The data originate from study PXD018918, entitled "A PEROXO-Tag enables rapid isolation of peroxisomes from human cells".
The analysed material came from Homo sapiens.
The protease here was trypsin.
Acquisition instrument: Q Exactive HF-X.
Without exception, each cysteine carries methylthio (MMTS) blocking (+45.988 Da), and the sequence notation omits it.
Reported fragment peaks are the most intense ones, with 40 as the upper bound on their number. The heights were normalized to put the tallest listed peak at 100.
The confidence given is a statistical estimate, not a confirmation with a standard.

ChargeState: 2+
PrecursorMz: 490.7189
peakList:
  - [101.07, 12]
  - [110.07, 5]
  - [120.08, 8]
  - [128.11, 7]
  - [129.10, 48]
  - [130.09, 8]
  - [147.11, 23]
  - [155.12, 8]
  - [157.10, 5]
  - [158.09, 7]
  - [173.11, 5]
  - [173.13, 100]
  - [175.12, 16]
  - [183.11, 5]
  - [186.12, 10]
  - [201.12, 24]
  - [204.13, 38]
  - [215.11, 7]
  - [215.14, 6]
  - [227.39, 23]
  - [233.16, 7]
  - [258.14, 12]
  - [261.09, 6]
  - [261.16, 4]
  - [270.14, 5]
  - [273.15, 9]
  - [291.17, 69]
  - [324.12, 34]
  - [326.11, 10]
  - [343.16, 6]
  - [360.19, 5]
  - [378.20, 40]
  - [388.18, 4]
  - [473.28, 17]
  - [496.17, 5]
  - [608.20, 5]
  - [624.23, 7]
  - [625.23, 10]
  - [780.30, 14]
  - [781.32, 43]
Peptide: TVGVQGDCR (high, 99%)
Explained intensity: 35% | Bonds covered: 6 of 8 | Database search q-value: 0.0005 | Species: Homo sapiens | Measured neutral mass: 979.423 Da
Marked peaks: 175.12 = y1, 324.12 = y2, 496.17 = y4, 624.23 = y5, 780.30 = y7, 201.12 = b2, 258.14 = b3, 158.09 = y1-17, 183.11 = b2-18, 173.13 = a2, 101.07 = Imm-Q